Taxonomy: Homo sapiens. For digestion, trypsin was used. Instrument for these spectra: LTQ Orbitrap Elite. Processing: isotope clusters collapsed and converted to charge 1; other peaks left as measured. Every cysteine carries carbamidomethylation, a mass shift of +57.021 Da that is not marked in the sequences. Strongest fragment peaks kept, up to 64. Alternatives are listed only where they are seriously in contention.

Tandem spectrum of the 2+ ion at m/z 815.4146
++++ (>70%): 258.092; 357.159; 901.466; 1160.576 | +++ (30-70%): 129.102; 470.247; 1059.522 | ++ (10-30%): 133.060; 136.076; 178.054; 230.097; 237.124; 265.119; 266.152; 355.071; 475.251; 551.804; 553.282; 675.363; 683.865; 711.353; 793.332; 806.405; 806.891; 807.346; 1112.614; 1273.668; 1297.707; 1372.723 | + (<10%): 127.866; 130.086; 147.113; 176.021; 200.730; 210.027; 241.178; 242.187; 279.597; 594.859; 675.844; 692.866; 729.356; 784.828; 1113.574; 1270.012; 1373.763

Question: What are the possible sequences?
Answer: PCVLTGTPESIEQAK
Probability correct: 99%

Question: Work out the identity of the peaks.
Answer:
ion	m/z
b3	357.159
b2	258.092
y11	1160.576
y8	901.466
y10	1059.522
y1-H2O	129.102
b4	470.247
y12	1273.668
a2	230.097
prec-H2O^2	806.405
prec-NH3^2	806.891
b5-H2O	553.282
y6	675.363
b7-H2O	711.353
y4	475.251
y13	1372.723
y1	147.113
b7	729.356
y1-NH3	130.086

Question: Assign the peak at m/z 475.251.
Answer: Ion y4 is the peak at m/z 475.251: the last 4 residues (EQAK), charge 1+.

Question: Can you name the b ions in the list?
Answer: b2, b3, b4 and b7.

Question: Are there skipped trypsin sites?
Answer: No, none.